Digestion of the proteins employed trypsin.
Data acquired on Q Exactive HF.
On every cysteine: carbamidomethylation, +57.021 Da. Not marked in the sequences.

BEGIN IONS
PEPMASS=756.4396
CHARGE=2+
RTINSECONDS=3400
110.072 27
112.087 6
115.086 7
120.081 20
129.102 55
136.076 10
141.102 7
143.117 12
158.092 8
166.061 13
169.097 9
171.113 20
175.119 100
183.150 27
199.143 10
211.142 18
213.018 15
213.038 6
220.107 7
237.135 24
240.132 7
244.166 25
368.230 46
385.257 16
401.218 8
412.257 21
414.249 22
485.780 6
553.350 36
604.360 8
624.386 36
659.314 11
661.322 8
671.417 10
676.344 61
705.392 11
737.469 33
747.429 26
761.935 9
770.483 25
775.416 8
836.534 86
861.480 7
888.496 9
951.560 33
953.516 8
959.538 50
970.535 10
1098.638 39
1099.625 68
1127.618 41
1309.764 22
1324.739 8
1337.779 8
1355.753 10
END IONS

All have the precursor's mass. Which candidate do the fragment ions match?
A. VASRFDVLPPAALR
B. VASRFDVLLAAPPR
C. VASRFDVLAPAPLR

C, namely VASRFDVLAPAPLR. b and y ions with a match: 12 for A, 12 for B and 16 for C.

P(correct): 0.99
What each peak is:
m/z 175.12: y1
m/z 836.53: y8
m/z 1099.63: a11
m/z 676.34: b6
m/z 959.54: b9
m/z 368.23: y3-NH3
m/z 1127.62: b11
m/z 1098.64: y10
m/z 624.39: y6
m/z 553.35: y5
m/z 737.47: y7
m/z 951.56: y9
m/z 747.43: precursor-H2O++
m/z 1309.76: a13
m/z 414.25: b4
m/z 120.08: immonium F
m/z 171.11: b2
m/z 385.26: y3
m/z 143.12: a2
m/z 659.31: b6-NH3
m/z 169.10: int. AP
m/z 888.50: b8
m/z 1337.78: b13
m/z 158.09: y1-NH3
m/z 775.42: b7
m/z 1324.74: y12-NH3
m/z 240.13: b3-H2O
m/z 141.10: int. AP-CO
m/z 112.09: immonium R-NH3